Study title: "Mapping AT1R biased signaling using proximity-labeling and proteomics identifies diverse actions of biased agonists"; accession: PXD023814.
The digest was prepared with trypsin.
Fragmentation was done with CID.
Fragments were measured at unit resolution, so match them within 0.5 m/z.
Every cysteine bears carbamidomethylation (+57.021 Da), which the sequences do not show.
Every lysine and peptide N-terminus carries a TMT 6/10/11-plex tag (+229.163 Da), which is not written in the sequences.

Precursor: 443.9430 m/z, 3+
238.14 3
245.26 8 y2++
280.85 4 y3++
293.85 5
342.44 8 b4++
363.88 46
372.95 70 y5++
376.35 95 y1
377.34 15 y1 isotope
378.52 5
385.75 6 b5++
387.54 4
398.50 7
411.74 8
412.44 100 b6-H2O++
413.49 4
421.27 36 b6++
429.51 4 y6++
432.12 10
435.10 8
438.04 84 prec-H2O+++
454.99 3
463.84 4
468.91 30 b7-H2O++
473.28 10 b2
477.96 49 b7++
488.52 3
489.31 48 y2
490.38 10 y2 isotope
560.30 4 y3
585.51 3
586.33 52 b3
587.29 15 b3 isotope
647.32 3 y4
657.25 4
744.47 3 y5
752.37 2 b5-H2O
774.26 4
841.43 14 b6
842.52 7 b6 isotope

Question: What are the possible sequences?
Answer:
1. NELPSAIK (99%)